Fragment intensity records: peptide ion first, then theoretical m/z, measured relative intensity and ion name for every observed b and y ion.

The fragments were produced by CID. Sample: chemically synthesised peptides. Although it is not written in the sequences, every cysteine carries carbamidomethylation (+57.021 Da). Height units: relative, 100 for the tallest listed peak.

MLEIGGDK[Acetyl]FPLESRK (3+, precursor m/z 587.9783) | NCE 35
245.13 / 9 b2+
374.17 / 11 b3+
438.75 / 1 y7++
487.26 / 7 b4+
523.80 / 2 y8++
544.28 / 4 b5+
581.32 / 3 y9++
609.83 / 9 y10++
638.34 / 35 y11++
694.88 / 35 y12++
759.40 / 100 y13++
815.94 / 16 y14++

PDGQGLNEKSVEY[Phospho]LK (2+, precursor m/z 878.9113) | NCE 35
260.20 / 1 y2+
398.17 / 3 b4+
503.23 / 8 y3+
568.27 / 4 b6+
627.80 / 1 b12++
632.27 / 5 y4+
651.82 / 2 y10++
680.33 / 5 y11++
682.32 / 3 b7+
731.34 / 5 y5+
744.36 / 2 y12++
749.32 / 7 b13++
772.87 / 78 y13++
805.86 / 6 b14++
811.36 / 6 b8+
818.37 / 13 y6+
830.38 / 100 y14++
939.45 / 6 b9+
946.46 / 7 y7+
1026.49 / 2 b10+
1075.51 / 2 y8+
1125.55 / 4 b11+
1189.55 / 6 y9+
1254.60 / 6 b12+
1302.63 / 2 y10+
1359.66 / 4 y11+
1497.63 / 3 b13+
1610.71 / 2 b14+

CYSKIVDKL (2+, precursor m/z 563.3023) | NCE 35
260.20 / 29 y2+
324.10 / 22 b2+
358.24 / 2 y6++
375.22 / 20 y3+
376.19 / 3 b6++
401.76 / 2 y7++
411.13 / 18 b3+
433.71 / 5 b7++
474.29 / 21 y4+
483.29 / 9 y8++
497.75 / 100 b8++
539.23 / 12 b4+
587.38 / 12 y5+
652.31 / 17 b5+
715.47 / 10 y6+
751.38 / 48 b6+
802.50 / 47 y7+
866.41 / 80 b7+
965.57 / 2 y8+
994.50 / 5 b8+

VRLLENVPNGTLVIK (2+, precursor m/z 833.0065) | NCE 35
260.20 / 6 y2+
359.27 / 6 y3+
369.26 / 2 b3+
472.35 / 5 y4+
482.34 / 4 b4+
518.30 / 1 b9++
546.81 / 1 b10++
573.40 / 2 y5+
597.34 / 10 b11++
611.39 / 15 b5+
630.42 / 9 y6+
653.88 / 14 b12++
703.41 / 15 b13++
705.42 / 2 y13++
725.43 / 10 b6+
744.46 / 3 y7+
759.95 / 4 b14++
783.47 / 3 y14++
824.50 / 100 b7+
841.51 / 14 y8+
921.55 / 1 b8+
940.58 / 4 y9+
1035.59 / 5 b9+
1054.63 / 13 y10+
1092.62 / 2 b10+
1183.67 / 3 y11+
1193.66 / 8 b11+
1296.75 / 1 y12+
1306.75 / 18 b12+
1405.82 / 33 b13+
1409.84 / 3 y13+
1518.90 / 16 b14+

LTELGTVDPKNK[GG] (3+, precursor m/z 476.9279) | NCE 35
215.14 / 33 b2+
261.16 / 7 y1+
300.68 / 96 y4++
344.18 / 10 b3+
358.19 / 36 y5++
407.72 / 13 y6++
457.27 / 17 b4+
458.25 / 18 y7++
486.76 / 22 y8++
503.29 / 5 y3+
514.29 / 3 b5+
543.30 / 19 y9++
584.81 / 3 b11++
600.35 / 76 y4+
607.82 / 100 y10++
615.33 / 17 b6+
658.35 / 51 y11++
714.40 / 4 b7+
715.37 / 41 y5+
814.44 / 5 y6+
829.43 / 10 b8+
972.51 / 2 y8+

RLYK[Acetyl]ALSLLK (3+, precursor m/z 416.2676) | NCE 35
130.60 / 2 y2++
147.11 / 6 y1+
260.20 / 6 y2+
270.19 / 5 b2+
287.20 / 13 y5++
302.18 / 100 b4++
322.72 / 6 y6++
337.70 / 45 b5++
373.28 / 10 y3+
394.24 / 44 b6++
407.77 / 12 y7++
433.26 / 5 b3+
437.76 / 11 b7++
460.31 / 63 y4+
489.31 / 7 y8++
494.30 / 7 b8++
550.84 / 13 b9++
573.40 / 43 y5+
603.36 / 16 b4+
644.43 / 50 y6+
674.40 / 30 b5+
987.60 / 2 b8+

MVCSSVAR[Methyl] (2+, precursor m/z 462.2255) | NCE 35
189.13 / 2 y1+
231.12 / 24 b2+
260.17 / 4 y2+
347.17 / 29 y6++
359.24 / 8 y3+
391.15 / 17 b3+
396.71 / 7 y7++
446.27 / 9 y4+
478.18 / 2 b4+
533.30 / 26 y5+
565.21 / 9 b5+
693.33 / 100 y6+
735.32 / 2 b7+
792.40 / 5 y7+

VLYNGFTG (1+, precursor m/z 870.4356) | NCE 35
376.22 / 3 b3+
490.27 / 18 b4+
495.22 / 24 y5+
547.29 / 13 b5+
658.28 / 71 y6+
694.36 / 100 b6+
771.37 / 1 y7+
795.40 / 47 b7+

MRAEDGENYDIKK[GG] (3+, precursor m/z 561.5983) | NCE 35
244.62 / 2 b4++
251.67 / 2 y3++
261.16 / 5 y1+
288.15 / 5 b2+
302.13 / 3 b5++
309.18 / 1 y4++
330.64 / 6 b6++
359.19 / 3 b3+
389.25 / 29 y2+
390.72 / 24 y5++
395.16 / 14 b7++
447.74 / 30 y6++
452.18 / 24 b8++
488.23 / 18 b4+
502.33 / 62 y3+
512.26 / 15 y7++
533.72 / 51 b9++
540.77 / 86 y8++
591.23 / 26 b10++
598.28 / 4 y9++
603.26 / 40 b5+
617.36 / 100 y4+
647.77 / 7 b11++
660.28 / 11 b6+
662.80 / 5 y10++
698.32 / 2 y11++
776.37 / 14 y12++
780.43 / 32 y5+
789.32 / 42 b7+
894.47 / 10 y6+
903.36 / 24 b8+
1066.43 / 1 b9+
1181.45 / 2 b10+